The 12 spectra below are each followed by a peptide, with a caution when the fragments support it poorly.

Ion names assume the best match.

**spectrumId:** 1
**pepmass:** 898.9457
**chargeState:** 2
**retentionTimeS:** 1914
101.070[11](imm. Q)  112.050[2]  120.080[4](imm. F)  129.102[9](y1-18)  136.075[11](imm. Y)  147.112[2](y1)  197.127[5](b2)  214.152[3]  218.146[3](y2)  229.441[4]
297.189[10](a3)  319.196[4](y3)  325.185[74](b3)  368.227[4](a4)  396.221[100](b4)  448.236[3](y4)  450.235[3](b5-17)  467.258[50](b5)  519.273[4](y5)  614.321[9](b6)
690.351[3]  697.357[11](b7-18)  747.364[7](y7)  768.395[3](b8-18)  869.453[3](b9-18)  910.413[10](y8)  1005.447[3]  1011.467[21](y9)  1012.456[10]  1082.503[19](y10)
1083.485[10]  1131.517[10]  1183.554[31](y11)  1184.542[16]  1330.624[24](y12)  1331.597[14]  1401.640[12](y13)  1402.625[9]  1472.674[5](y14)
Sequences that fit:
* [Delta:H(2)C(2)]-LGQAAFTATYNNAETAK 90%
Theoretical neutral mass: 1795.8741 Da
Error: +1.5 ppm
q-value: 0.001
From protein: Outer membrane protein U (ompU, P0C6Q6)
Protein positions: 273-289

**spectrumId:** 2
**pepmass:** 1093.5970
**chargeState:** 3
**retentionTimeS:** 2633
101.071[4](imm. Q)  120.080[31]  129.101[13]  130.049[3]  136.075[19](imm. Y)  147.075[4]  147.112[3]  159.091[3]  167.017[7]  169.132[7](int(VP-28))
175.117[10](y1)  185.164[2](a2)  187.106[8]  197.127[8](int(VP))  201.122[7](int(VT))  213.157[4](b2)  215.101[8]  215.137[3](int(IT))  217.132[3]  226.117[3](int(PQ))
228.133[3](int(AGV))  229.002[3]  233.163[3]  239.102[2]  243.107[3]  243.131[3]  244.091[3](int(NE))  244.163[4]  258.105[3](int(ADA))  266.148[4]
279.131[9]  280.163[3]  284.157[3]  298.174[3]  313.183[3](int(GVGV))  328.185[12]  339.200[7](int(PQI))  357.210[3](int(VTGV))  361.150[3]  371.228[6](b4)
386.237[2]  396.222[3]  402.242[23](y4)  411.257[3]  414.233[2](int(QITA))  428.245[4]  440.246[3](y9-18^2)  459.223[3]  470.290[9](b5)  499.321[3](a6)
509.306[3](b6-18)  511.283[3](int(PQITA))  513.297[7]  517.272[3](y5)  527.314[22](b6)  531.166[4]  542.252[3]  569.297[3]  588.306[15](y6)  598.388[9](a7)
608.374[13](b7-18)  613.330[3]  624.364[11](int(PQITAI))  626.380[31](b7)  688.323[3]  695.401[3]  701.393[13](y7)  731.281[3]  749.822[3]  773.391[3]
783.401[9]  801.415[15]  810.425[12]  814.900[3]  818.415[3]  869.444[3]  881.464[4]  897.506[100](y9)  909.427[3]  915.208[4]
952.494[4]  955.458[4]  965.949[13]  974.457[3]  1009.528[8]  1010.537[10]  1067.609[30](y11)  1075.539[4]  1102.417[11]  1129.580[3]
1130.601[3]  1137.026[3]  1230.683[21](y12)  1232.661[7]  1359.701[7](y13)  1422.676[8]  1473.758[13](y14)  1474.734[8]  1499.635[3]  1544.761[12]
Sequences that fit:
* IVTGVGVPQITAIADAAGVANEYGIPVIADGGIR at M+1 65%
* IVTGVGVPQITAIADAAGVAN[Deamidated]EYGIPVIADGGIR 20%
From protein: Inosine-5'-monophosphate dehydrogenase (guaB, Q9KTW3)
Protein positions: 311-344

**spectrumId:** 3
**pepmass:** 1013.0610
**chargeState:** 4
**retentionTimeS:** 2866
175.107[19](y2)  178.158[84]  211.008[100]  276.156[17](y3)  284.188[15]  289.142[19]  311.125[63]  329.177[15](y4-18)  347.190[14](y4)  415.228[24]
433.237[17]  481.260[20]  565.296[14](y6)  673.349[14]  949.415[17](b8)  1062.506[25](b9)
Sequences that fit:
* QETM[Oxidation]QTTLIVLAVSIVMALALWGIDGIMVRLVAFATGV at M+2 60%

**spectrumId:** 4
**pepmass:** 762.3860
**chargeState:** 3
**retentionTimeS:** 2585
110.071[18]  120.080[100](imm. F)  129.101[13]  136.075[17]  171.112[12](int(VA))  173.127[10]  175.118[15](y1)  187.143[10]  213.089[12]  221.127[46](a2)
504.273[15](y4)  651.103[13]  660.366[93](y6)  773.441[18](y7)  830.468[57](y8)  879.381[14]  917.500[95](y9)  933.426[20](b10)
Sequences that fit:
* TFGGDVAVDAFSSLSGIGVDTLR at M+1 90%
Theoretical neutral mass: 2283.1383 Da
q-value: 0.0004
From protein: Probable GTP-binding protein EngB (engB, Q9KVN0)
Protein positions: 169-191

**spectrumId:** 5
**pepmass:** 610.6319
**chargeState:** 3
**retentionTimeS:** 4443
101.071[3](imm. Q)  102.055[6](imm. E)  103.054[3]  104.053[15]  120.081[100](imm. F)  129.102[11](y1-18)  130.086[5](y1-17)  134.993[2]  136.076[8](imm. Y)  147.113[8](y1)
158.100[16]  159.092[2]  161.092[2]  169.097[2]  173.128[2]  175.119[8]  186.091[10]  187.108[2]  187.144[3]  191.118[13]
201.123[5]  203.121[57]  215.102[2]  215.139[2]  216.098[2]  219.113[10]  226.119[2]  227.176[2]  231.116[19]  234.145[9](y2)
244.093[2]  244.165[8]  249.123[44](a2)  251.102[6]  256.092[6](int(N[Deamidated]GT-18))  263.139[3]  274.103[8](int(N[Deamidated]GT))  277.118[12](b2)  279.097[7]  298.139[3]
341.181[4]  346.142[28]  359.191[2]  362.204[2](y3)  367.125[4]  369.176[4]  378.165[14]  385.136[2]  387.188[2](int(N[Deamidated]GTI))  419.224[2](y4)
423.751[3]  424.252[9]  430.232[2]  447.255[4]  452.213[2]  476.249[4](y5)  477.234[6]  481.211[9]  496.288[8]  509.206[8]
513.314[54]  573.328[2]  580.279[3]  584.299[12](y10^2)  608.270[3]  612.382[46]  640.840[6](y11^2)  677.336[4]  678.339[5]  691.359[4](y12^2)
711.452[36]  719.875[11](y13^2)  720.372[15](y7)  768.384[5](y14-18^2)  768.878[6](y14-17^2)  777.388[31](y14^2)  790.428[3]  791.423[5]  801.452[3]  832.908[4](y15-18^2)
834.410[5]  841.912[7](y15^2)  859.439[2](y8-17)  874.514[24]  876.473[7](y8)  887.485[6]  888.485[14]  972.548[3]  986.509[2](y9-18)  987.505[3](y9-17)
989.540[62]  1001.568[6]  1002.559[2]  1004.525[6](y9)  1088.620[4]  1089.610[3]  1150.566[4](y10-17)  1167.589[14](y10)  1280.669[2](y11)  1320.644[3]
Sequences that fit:
* FEN[Deamidated]GTIYQRPFGGQSK 90%
Theoretical neutral mass: 1828.8744 Da
Error: -0.3 ppm
From protein: Succinate dehydrogenase flavoprotein subunit (VC_2089, Q9KQB1)
Protein positions: 109-124

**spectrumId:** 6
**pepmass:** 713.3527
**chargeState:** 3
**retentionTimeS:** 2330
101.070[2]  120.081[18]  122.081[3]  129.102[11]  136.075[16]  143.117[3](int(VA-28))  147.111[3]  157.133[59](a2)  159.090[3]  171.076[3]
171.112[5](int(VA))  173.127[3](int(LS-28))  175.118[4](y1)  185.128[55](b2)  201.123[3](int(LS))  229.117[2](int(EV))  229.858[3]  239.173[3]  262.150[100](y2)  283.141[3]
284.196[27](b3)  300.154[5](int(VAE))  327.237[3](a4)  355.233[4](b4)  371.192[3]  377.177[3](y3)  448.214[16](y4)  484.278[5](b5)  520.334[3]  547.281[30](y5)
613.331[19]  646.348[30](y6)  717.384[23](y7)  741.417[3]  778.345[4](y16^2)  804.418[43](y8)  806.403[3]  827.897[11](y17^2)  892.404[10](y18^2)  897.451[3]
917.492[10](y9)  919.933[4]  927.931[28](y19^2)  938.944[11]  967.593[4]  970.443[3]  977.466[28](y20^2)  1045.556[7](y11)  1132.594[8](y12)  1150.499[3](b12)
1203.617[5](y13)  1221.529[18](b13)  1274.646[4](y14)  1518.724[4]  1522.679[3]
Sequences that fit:
* AIVAEVNEAASGALSAVVADSR with a calcium ion in place of two protons (+37.947 Da); the site is not settled 90%
From protein: Large ribosomal subunit protein uL10 (rplJ, Q9KV32)
Protein positions: 10-31

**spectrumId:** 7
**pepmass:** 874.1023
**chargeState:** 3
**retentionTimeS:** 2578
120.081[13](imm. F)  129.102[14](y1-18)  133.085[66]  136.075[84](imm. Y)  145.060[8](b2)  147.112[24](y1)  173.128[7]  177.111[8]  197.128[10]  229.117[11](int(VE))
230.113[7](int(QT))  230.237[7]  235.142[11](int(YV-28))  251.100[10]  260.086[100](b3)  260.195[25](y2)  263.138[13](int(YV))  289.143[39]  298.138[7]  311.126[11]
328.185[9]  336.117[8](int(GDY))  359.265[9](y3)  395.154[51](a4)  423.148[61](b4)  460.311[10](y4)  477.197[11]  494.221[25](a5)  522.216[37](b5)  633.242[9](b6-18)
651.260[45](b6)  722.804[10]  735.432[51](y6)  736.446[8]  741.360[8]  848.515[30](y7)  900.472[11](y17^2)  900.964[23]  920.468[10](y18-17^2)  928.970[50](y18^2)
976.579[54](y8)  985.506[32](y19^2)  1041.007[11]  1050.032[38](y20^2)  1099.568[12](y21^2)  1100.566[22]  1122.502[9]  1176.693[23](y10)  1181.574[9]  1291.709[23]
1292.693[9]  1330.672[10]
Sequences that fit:
* SGDYVEIGGVAGSVDSIQIFQTVLK + a potassium ion in place of a proton (+37.956 Da) (site open) 90%
From protein: Small-conductance mechanosensitive channel (VC_0480, Q9KUN5)
Protein positions: 138-162

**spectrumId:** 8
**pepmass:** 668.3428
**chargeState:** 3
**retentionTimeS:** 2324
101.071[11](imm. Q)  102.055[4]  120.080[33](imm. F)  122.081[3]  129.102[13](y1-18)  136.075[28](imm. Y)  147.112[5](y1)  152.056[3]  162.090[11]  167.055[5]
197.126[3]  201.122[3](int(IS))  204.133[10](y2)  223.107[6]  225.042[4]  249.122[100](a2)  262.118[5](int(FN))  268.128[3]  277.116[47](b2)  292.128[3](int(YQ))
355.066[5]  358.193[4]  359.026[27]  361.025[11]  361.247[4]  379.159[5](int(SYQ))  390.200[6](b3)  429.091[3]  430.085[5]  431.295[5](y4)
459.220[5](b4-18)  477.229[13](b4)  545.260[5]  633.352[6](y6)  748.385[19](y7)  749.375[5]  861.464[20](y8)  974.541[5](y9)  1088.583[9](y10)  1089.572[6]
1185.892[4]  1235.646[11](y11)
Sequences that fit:
* [Delta:H(2)C(2)]-SYISYQFNLLDSDKVGK 85%
Theoretical neutral mass: 2002.0048 Da
Error: +0.9 ppm
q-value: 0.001
From protein: Outer membrane protein U (ompU, P0C6Q6)
Protein positions: 310-326

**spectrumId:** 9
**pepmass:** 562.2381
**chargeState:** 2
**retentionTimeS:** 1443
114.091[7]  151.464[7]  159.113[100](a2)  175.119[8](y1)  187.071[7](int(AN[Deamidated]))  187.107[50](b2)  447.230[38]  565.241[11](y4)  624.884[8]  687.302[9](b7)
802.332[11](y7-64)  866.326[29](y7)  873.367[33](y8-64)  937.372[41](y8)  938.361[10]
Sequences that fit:
* SVAN[Deamidated]GEQM[Oxidation]DR 95%
Theoretical neutral mass: 1122.4612 Da
Error: +0.4 ppm
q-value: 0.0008
From protein: DNA-binding dual transcriptional regulator OmpR (VC_2714, Q9KNL8)
Protein positions: 33-42

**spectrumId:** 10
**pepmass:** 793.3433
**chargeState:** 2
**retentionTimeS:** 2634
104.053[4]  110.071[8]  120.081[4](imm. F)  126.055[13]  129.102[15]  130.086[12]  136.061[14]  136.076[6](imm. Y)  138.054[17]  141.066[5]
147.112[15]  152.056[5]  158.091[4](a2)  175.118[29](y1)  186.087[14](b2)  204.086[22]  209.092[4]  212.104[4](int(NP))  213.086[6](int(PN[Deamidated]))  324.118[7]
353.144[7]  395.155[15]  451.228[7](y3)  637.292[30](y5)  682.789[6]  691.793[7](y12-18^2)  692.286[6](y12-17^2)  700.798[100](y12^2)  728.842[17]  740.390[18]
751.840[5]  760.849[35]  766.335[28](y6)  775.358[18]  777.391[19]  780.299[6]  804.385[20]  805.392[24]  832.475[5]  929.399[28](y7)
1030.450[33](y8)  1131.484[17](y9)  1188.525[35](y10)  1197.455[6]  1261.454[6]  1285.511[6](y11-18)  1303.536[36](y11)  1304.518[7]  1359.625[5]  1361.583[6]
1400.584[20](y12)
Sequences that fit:
* ANPN[Deamidated]GTTYEGEFER 90%
Theoretical neutral mass: 1584.6692 Da
Error: +1.8 ppm
From protein: FxsA protein (VC_2696, Q9KNN5)
Protein positions: 138-151

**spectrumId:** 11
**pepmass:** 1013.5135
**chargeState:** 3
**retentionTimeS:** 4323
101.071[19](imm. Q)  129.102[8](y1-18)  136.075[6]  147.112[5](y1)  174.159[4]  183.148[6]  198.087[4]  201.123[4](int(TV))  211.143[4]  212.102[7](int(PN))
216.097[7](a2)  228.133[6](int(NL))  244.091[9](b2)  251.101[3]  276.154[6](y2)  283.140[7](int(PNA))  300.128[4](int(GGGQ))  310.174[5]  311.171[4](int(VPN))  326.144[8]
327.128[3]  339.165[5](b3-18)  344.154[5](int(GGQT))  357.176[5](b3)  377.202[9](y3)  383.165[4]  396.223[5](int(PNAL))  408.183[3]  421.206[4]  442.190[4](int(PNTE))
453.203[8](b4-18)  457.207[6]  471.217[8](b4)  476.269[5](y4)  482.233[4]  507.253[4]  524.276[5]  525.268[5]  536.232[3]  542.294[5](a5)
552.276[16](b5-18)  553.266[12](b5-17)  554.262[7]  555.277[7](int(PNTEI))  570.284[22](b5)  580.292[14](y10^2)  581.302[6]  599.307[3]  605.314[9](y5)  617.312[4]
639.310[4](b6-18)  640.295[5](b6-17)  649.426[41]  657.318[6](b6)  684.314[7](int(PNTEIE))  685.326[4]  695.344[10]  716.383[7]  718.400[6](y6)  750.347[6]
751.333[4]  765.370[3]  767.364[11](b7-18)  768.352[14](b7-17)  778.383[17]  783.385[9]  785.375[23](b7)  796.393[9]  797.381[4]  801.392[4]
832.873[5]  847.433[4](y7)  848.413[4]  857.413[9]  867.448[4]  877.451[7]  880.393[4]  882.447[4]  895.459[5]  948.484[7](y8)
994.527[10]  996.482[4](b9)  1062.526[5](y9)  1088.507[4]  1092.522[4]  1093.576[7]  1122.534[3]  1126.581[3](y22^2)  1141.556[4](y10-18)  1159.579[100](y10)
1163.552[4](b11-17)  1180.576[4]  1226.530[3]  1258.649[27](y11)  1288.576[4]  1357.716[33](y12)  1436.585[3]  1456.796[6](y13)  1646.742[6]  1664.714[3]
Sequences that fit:
* ENLNVSQPNALGGGQTVVVPNTEIEVTEK at M+2 45%
* ENLNVSQPN[Deamidated]ALGGGQTVVVPNTEIEVTEK at M+1 30%
* ENLNVSQPNALGGGQ[Deamidated]TVVVPNTEIEVTEK at M+1 15%
From protein: Flagellar P-ring protein (flgI, Q9KQ14)
Protein positions: 283-311

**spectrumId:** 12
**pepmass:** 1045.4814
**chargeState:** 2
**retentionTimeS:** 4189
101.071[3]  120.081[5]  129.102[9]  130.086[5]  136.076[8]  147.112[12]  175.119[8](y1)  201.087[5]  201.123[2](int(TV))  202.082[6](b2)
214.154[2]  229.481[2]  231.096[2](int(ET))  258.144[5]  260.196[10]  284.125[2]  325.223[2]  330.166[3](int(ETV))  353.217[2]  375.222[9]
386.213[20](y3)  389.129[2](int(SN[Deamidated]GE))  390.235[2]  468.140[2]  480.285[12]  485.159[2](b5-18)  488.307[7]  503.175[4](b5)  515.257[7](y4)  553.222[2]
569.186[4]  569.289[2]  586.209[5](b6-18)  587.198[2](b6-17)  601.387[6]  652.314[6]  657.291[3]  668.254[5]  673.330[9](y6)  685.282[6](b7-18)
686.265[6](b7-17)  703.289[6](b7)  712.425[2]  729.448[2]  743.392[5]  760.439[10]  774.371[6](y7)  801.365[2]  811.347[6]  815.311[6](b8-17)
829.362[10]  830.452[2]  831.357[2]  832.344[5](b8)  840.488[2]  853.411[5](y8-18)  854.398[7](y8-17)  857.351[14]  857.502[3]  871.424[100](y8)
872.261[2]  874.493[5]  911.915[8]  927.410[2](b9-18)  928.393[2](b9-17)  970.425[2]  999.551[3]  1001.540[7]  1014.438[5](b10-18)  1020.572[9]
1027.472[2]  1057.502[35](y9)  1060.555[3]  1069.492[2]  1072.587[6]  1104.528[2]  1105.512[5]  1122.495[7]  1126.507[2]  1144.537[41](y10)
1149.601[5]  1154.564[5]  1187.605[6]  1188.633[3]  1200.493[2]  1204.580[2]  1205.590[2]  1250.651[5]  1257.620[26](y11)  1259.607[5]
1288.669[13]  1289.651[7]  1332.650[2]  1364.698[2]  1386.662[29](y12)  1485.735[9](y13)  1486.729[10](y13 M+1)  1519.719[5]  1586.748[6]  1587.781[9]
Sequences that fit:
* NSN[Deamidated]GETVELSWPTGTEPNR at M+1 90%
Theoretical neutral mass: 2087.9396 Da
From protein: DUF3466 family protein (VC_1485, Q9KRZ8)
Protein positions: 251-269

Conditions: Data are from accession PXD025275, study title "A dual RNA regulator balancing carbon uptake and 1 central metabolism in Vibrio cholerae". Organism: Vibrio cholerae O1 biovar El Tor str. N16961. Sample details: material: cell lysate immunoprecipitate; genotype: wild type with empty vector control; treatment: anti-FLAG pull-down; medium: LB; time: mid-log phase. Enzyme: trypsin. Acquisition details: instrument Q Exactive Plus, fragmentation HCD.